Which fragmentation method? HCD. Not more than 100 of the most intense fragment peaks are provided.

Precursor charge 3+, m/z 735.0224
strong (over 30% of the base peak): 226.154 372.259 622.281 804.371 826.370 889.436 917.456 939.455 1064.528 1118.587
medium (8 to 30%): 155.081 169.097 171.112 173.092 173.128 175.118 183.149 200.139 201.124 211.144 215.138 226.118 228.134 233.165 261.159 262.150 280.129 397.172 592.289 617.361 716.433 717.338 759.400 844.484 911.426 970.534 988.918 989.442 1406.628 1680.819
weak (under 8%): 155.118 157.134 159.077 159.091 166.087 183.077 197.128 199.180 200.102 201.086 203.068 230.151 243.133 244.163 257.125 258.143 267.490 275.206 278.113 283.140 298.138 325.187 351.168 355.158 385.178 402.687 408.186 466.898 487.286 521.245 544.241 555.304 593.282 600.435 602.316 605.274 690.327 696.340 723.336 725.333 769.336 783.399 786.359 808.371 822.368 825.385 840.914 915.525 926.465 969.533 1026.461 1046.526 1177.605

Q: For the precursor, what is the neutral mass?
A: In daltons, 2202.045, from (m/z − 1.00728) × 3.

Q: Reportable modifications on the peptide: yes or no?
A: The answer is no.

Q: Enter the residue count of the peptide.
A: 21 residues in total.

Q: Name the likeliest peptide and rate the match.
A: EAPAGPPSDFGLFLSDDDPKK
Certainty: almost certain
Alternatives: none

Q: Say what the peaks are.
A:
- y3, 372.259
- y7, 804.371
- y8, 917.456
- y9, 1064.528
- y16++, 889.436
- b3-H2O, 280.129
- a2, 173.092
- internal-PAG, 226.118
- y6, 717.338
- internal-PPSD, 397.172
- y15, 1680.819
- y10, 1177.605
- b2-H2O, 183.077
- b2, 201.086
- y4, 487.286
- y9-H2O, 1046.526
- b4-H2O, 351.168
- b11, 1026.461
- y5, 602.316
- b9, 822.368
- internal-PPSDF, 544.241
- y15++, 840.914
- y7-H2O, 786.359
- b3, 298.138
- y7++, 402.687
- b5-H2O, 408.186
- y2, 275.206